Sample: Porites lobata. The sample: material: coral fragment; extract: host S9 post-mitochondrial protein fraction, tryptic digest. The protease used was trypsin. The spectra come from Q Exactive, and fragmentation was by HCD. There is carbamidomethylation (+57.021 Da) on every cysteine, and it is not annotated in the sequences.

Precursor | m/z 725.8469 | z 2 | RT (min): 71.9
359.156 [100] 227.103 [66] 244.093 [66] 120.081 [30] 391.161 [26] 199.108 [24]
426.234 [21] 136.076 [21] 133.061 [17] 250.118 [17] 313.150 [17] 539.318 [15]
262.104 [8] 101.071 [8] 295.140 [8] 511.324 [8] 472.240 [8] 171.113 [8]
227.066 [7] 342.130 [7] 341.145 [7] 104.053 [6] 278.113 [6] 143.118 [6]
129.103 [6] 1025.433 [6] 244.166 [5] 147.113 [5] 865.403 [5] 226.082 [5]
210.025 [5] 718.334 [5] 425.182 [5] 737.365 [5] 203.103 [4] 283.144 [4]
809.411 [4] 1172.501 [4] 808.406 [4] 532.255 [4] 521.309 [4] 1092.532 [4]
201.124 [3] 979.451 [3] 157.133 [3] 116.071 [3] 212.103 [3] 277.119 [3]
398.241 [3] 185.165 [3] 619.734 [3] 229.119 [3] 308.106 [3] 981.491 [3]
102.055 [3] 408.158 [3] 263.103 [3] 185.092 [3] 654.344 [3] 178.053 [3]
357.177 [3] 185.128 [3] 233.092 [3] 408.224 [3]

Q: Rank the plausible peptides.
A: DQFYPSQLLPEN, confident

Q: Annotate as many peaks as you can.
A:
- imm(Q), 101.071
- imm(E), 102.055
- imm(F), 120.081
- y1, 133.061
- imm(Y), 136.076
- internal PS, 185.092
- internal PE-CO, 199.108
- b2-H2O, 226.082
- b2-NH3, 227.066
- internal PE, 227.103
- b2, 244.093
- y2, 262.104
- internal PSQ-H2O, 295.140
- internal PSQ, 313.150
- y3-H2O, 341.145
- y3-NH3, 342.130
- y3, 359.156
- b3, 391.161
- internal PSQL, 426.234
- y4, 472.240
- internal PSQLL, 539.318
- b8, 979.451
- b9, 1092.532

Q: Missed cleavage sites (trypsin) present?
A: Zero missed sites.

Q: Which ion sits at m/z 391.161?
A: For m/z 391.161, the assignment is b3: the first 3 residues (DQF), charge 1+.

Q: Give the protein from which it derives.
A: S-formylglutathione hydrolase (PLOB_00013607, A0ABN8NE96), residues 226 to 237.

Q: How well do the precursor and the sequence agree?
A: Calculated m/z: 725.8461; error: +1.1 ppm.